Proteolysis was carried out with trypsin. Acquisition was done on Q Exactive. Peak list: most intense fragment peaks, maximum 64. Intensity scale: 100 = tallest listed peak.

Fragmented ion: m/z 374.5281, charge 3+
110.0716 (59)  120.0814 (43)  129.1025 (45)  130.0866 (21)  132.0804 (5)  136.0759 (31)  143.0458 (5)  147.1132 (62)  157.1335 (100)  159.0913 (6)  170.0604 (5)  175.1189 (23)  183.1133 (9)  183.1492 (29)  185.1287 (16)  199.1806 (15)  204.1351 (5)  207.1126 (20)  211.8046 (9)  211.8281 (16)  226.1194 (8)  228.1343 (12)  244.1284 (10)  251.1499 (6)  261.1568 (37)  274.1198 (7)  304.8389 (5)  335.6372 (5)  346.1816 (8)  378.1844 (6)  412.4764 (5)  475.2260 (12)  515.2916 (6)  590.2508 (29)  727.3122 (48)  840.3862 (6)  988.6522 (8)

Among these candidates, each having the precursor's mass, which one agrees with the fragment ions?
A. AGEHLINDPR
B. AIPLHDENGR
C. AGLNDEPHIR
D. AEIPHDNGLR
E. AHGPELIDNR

(B)
Ion types: b and y; matched: 1 for A, 7 for B, 1 for C, 1 for D and 1 for E.

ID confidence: confident, 99%
Peak labels: [(175.1189, "y1"), (346.1816, "y3"), (475.2260, "y4"), (590.2508, "y5"), (727.3122, "y6"), (840.3862, "y7"), (185.1287, "b2"), (157.1335, "a2"), (251.1499, "internal-LH"), (110.0716, "immonium H")]